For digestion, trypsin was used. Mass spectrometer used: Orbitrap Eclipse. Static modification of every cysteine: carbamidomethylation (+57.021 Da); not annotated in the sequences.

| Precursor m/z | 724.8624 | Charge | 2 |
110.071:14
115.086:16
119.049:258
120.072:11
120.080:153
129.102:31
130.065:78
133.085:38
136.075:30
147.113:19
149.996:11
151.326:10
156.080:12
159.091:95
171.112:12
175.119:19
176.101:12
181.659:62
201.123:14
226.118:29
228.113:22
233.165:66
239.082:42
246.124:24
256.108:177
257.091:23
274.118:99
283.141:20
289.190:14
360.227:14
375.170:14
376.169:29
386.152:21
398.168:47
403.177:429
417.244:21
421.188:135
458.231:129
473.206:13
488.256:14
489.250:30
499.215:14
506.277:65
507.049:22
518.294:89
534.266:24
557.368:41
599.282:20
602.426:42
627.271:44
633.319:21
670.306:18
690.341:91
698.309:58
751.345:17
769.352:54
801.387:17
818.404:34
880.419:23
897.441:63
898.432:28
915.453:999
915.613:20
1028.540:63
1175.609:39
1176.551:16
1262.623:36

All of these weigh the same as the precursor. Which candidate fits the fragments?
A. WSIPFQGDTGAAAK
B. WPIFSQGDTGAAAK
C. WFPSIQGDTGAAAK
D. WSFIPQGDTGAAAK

The answer is D, WSFIPQGDTGAAAK. Ion types: b and y; matched: 11 for A, 9 for B, 9 for C and 16 for D.

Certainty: 99%
Identified fragments: 147.113 (y1 +K) | 289.190 (y3 +AA) | 360.227 (y4 +A) | 417.244 (y5 +G) | 518.294 (y6 +T) | 633.319 (y7 +D) | 690.341 (y8 +G) | 818.404 (y9 +Q) | 915.453 (y10 +P) | 458.231 (y10++) | 1028.540 (y11 +I) | 1175.609 (y12 +F) | 1262.623 (y13 +S) | 274.118 (b2 +WS) | 421.188 (b3 +F) | 534.266 (b4 +I) | 129.102 (y1-H2O) | 201.123 (y2-NH3) | 801.387 (y9-NH3) | 897.441 (y10-H2O) | 898.432 (y10-NH3) | 256.108 (b2-H2O) | 403.177 (b3-H2O) | 246.124 (a2) | 506.277 (a4) | 226.118 (internal PQ) | 283.141 (internal PQG) | 398.168 (internal PQGD) | 499.215 (internal PQGDT) | 120.080 (imm(F)) | 159.091 (imm(W))